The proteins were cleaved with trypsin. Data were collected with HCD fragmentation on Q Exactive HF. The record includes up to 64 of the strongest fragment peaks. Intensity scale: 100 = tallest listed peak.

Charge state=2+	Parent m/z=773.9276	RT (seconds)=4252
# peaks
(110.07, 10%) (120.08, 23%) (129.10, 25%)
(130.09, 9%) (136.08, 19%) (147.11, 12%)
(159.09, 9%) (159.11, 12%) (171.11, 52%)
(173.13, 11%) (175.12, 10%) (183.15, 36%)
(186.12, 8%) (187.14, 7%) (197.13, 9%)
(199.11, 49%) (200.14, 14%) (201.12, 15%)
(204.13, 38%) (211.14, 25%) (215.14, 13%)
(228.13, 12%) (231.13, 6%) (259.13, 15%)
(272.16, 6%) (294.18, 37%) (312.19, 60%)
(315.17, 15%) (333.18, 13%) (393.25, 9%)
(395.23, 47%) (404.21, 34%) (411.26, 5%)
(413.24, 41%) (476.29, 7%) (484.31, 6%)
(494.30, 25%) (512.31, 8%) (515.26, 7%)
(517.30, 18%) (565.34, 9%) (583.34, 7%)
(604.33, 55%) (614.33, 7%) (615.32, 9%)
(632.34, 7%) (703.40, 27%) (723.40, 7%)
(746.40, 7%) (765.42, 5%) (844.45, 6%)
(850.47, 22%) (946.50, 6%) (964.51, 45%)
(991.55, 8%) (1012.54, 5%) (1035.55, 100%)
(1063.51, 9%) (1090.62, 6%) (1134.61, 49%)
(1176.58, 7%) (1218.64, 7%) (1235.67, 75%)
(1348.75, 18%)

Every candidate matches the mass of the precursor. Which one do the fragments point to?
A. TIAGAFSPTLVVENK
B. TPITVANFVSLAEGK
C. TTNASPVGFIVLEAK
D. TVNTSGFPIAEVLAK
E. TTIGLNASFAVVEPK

B = TPITVANFVSLAEGK. Matched b and y ions by option: 3 for A, 20 for B, 2 for C, 5 for D and 3 for E.

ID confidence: high
Annotation: 120.08 imm F, 129.10 y1-H2O, 130.09 y1-NH3, 147.11 y1, 171.11 a2, 173.13 int(TV-CO), 183.15 int(PI-CO), 186.12 y2-H2O, 187.14 int(IT-CO), 197.13 int(IT-H2O), 199.11 b2, 201.12 int(TV), 204.13 y2, 211.14 int(PI), 215.14 int(IT), 272.16 int(TVA), 294.18 b3-H2O, 312.19 b3, 315.17 y3-H2O, 333.18 y3, 395.23 b4-H2O, 404.21 y4, 411.26 int(PITV), 413.24 b4, 484.31 a5, 494.30 b5-H2O, 512.31 b5, 517.30 y5, 565.34 b6-H2O, 583.34 b6, 604.33 y6, 703.40 y7, 723.40 y14++, 765.42 precursor-NH3++, 844.45 b8, 850.47 y8, 946.50 y9-H2O, 964.51 y9, 1012.54 b10-H2O, 1035.55 y10, 1134.61 y11, 1218.64 y12-NH3, 1235.67 y12, 1348.75 y13